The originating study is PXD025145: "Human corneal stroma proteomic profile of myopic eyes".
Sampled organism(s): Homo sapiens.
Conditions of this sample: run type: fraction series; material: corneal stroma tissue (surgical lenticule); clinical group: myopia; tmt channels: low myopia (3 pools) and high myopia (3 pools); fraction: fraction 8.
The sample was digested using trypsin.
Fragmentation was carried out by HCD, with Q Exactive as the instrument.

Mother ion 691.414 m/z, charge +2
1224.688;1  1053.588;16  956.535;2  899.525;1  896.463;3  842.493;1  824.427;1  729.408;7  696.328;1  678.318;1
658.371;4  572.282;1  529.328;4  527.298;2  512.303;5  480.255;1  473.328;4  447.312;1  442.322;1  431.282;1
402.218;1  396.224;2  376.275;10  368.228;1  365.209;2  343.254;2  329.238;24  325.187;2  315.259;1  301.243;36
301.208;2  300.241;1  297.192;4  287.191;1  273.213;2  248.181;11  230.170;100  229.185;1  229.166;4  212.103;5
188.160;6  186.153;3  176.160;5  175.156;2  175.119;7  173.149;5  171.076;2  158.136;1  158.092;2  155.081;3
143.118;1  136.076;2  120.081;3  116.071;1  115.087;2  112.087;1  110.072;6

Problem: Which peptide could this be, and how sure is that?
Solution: (+229.16)-VPGGLAEH(+15.99)K(+229.16) - good, 90%

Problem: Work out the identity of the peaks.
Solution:
immonium H 110.072
internal-PGG 212.103
cleaved tag 230.170
a1 301.243
internal-PGGL 325.187
b1 329.238
y4^2 365.209
y1 376.275
internal-PGGLA 396.224
y2-NH3 512.303
y8^2 527.298
y2 529.328
y3 658.371
y4 729.408
y5 842.493
y7 956.535
y8 1053.588